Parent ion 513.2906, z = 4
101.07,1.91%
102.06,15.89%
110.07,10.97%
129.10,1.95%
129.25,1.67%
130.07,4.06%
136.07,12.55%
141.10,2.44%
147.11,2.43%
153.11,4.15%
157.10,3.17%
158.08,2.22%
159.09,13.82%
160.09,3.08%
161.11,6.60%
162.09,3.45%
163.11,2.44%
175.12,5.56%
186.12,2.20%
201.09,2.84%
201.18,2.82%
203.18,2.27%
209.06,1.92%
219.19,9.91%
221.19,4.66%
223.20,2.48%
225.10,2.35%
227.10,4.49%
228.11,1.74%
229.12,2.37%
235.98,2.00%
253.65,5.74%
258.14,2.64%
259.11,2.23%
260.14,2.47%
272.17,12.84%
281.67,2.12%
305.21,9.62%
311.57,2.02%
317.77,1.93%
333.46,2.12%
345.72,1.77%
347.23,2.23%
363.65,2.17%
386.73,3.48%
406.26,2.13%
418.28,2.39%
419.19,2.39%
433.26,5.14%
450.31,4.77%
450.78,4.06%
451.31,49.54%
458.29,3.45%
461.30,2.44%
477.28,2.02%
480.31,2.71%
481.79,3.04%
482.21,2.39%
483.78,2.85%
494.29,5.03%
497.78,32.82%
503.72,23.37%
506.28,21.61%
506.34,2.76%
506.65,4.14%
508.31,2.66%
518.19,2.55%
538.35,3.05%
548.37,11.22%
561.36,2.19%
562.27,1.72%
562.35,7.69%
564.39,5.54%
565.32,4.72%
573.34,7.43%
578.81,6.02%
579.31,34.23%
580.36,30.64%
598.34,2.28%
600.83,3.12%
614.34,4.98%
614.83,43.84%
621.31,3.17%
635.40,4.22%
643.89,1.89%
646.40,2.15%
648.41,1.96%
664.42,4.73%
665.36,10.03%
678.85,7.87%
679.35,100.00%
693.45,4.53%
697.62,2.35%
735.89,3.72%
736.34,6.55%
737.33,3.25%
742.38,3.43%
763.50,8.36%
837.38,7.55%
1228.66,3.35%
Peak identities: 101.07 -> Imm-Q; 102.06 -> Imm-E; 136.07 -> Imm-Y; 201.09 -> AE internal; 281.67 -> y2-18(2+); 433.26 -> b4(2+); 451.31 -> y1; 497.78 -> b5(2+); 562.35 -> y2-18; 579.31 -> b6(2+); 580.36 -> y2; 614.83 -> b7(2+); 679.35 -> b8(2+); 735.89 -> b9(2+); 1228.66 -> b7
Suggested sequence: [iTRAQ8plex]-RLYQEYAEIEK[iTRAQ8plex]
Reliability: 99%
Modified residues: an iTRAQ 8-plex tag on the N-terminus and an iTRAQ 8-plex tag on K11; Calculated monoisotopic mass: 2049.1356 Da; Intensity explained: 48%; Backbone bonds with an ion: 7 of 10; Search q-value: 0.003; Protein match: Uncharacterized protein (PTTT1_LOCUS2329, A0A8J9SDG2); Residues: 137-147; Measured neutral mass: 2049.133 Da; Residues the ladder does not order: R1-Q4

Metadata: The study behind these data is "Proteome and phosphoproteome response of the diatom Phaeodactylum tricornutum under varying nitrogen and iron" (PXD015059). The analysed material came from Phaeodactylum tricornutum. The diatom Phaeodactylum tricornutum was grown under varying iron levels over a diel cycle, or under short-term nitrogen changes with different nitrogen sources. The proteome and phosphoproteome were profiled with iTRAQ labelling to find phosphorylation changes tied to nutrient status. Conditions of this sample: material: cells. Peptides were generated by digestion with trypsin. Which instrument? LTQ Orbitrap Velos.